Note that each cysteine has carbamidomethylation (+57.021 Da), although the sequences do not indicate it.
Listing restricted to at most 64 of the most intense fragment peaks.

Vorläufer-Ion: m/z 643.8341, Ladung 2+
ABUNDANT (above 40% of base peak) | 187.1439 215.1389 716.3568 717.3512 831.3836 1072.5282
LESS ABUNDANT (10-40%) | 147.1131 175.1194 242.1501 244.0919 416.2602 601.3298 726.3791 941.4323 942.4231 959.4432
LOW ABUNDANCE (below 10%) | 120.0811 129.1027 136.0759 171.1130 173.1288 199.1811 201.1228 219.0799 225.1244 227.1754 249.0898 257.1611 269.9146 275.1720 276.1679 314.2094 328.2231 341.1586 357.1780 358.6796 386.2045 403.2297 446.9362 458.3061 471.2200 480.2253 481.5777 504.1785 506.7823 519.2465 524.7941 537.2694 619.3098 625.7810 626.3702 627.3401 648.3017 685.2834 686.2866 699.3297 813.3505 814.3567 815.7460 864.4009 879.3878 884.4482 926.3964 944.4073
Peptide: TIIQN(+0.98)PTDQQK (confidence 0.98)
Mods: deamidation on N5; Formula: C54H91N15O21; Calculated mass: 1285.6514 Da; Error: +1.7 ppm; Cleavages seen: 8 of 10; Source protein: Proliferation-associated protein 2G4 (PA2G4, Q9UQ80); Location: 200-210; Species: Homo sapiens; Stretches of unproven order: T1-I2, T7-D8
Peak annotations:
147.1131  y1
275.1720  y2
403.2297  y3
619.3098  y5
716.3568  y6
358.6796  y6^2
831.3836  y7
959.4432  y8
480.2253  y8^2
1072.5282  y9
215.1389  b2
328.2231  b3
129.1027  y1-18
257.1611  y2-18
386.2045  y3-17
699.3297  y6-17
814.3567  y7-17
941.4323  y8-18
942.4231  y8-17
471.2200  y8-18^2
187.1439  a2
199.1811  internal-II-28
227.1754  internal-II
242.1501  internal-IQ
244.0919  internal-QN(+0.98)
357.1780  internal-IQN(+0.98)

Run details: Sample species: Homo sapiens. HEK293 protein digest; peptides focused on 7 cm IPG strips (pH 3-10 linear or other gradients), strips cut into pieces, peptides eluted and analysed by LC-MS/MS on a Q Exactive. Experimental condition: run type: fraction series; strain: HEK293; material: cells; fraction: 13. Digestion was done with trypsin. Fragment ions were generated by HCD.